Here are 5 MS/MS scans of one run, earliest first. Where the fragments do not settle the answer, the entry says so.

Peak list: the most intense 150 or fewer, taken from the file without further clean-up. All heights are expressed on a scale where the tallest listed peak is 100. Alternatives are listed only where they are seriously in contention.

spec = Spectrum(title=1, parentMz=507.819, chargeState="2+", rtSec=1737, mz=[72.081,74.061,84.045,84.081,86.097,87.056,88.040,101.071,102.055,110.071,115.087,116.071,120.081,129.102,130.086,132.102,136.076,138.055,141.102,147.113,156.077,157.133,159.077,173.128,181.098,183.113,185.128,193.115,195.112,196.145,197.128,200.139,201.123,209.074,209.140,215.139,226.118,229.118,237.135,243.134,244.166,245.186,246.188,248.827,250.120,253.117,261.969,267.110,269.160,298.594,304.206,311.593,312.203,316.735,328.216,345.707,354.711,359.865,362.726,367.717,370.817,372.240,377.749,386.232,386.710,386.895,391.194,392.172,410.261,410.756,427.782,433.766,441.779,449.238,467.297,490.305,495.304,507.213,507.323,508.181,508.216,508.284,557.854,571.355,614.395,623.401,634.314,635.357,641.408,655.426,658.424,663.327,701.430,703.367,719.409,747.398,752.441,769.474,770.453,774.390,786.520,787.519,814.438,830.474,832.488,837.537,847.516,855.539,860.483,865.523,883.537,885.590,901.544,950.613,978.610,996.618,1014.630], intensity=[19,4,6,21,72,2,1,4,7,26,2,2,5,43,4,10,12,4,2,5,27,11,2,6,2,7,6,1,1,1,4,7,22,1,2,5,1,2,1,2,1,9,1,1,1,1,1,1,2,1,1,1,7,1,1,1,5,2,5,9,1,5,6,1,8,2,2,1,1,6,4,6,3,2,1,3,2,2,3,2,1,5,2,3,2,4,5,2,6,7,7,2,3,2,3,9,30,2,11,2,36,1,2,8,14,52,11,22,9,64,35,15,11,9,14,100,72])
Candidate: EVKRKELL [95%]
Mods: none
Monoisotopic mass: 1013.6233 Da
Assignments:
* 132.102 = y1+
* 245.186 = y2+
* 658.424 = y5+
* 786.520 = y6+
* 885.590 = y7+
* 229.118 = b2+
* 641.408 = b5+
* 770.453 = b6+
* 883.537 = b7+
* 495.304 = b4-H2O+
* 623.401 = b5-H2O+
* 312.203 = b5-H2O++
* 752.441 = b6-H2O+
* 865.523 = b7-H2O+
* 102.055 = a1+
* 201.123 = a2+
* 855.539 = a7+
* 1014.630 = precursor+
* 72.081 = immonium V
* 84.045 = immonium E-H2O
* 84.081 = immonium K-NH3
* 86.097 = immonium L/I
* 246.188 = y2+ isotope
* 787.519 = y6+ isotope

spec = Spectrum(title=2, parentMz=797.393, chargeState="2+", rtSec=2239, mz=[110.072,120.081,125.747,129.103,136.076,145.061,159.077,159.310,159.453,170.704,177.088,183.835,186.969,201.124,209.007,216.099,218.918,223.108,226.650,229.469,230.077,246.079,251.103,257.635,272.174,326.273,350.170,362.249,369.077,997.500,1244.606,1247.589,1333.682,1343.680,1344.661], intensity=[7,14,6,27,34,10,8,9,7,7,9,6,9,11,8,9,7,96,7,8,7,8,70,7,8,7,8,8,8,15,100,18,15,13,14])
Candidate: SYVTTSTRTYSLGSA [90%]
Mods: none
Monoisotopic mass: 1592.7682 Da
Assignments:
* 177.088 = y2+
* 1244.606 = y12+
* 1343.680 = y13+
* 251.103 = b2+
* 350.170 = b3+
* 997.500 = b9+
* 1247.589 = b11+
* 159.077 = y2-H2O+
* 216.099 = y3-H2O+
* 223.108 = a2+
* 145.061 = int(GS)
* 201.124 = int(VT)
* 136.076 = immonium Y

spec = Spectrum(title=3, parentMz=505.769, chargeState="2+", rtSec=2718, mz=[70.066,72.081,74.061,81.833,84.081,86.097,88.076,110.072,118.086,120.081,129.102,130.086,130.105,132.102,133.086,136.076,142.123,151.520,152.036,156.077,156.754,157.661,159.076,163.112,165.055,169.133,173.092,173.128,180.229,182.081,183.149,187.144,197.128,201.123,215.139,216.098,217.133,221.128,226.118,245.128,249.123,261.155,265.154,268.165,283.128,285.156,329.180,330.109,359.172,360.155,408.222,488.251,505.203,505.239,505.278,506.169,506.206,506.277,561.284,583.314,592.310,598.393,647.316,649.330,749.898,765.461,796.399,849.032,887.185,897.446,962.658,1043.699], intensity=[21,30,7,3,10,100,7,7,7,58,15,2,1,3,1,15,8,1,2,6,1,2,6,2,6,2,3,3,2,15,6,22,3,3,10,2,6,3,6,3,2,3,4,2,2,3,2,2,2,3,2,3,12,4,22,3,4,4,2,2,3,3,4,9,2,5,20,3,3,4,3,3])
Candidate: ITFGSPFNK [98%]
Mods: none
Monoisotopic mass: 1009.5233 Da
Assignments:
* 261.155 = y2+
* 408.222 = y3+
* 592.310 = y5+
* 649.330 = y6+
* 796.399 = y7+
* 897.446 = y8+
* 215.139 = b2+
* 129.102 = y1-H2O+
* 130.086 = y1-NH3+
* 197.128 = b2-H2O+
* 488.251 = b5-H2O+
* 187.144 = a2+
* 217.133 = int(PF-CO)
* 221.128 = int(TF-CO)
* 245.128 = int(PF)
* 249.123 = int(TF)
* 359.172 = int(PFN)
* 70.066 = immonium P
* 74.061 = immonium T
* 84.081 = immonium K-NH3
* 86.097 = immonium L/I
* 120.081 = immonium F
* 130.105 = y1-H2O+ isotope

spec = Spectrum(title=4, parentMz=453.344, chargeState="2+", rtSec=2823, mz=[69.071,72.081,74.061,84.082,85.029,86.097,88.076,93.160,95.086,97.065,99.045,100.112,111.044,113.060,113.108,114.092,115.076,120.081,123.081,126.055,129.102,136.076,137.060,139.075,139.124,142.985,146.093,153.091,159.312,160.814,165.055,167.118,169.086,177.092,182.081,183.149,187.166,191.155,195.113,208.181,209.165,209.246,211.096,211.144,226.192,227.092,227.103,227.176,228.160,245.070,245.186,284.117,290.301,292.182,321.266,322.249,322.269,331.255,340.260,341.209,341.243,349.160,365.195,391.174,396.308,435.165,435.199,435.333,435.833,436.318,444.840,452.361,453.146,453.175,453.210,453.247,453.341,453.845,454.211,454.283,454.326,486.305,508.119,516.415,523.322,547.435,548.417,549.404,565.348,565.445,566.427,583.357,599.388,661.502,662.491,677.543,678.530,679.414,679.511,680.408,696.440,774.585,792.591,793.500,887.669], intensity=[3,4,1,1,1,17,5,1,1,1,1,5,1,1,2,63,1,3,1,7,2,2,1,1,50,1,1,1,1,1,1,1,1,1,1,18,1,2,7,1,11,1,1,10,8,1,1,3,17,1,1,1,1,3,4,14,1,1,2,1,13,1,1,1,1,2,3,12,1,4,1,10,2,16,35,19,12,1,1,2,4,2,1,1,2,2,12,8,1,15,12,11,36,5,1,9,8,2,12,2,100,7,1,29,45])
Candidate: no peptide assigned

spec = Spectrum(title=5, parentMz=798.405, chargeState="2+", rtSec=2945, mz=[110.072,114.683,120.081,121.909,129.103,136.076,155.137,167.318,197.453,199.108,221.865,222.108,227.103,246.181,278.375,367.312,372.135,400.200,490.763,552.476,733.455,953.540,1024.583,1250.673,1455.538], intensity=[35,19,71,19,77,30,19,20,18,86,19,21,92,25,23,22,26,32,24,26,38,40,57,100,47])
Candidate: no confident match

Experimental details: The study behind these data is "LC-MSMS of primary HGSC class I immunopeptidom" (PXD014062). Organism: Homo sapiens. Tumor homogenized in CHAPS lysis buffer; MHC class I peptides immunoprecipitated with W6/32 antibody beads, dried; nano-LC C18 56-min gradient on Q Exactive HF, data-dependent top-20 MS/MS. Sample conditions: material: ovarian tumor tissue; clinical group: high-grade serous ovarian carcinoma; extract: MHC class I immunoprecipitated peptides (W6/32). Data were acquired on peptides that had not been treated with a protease. Run on Q Exactive HF.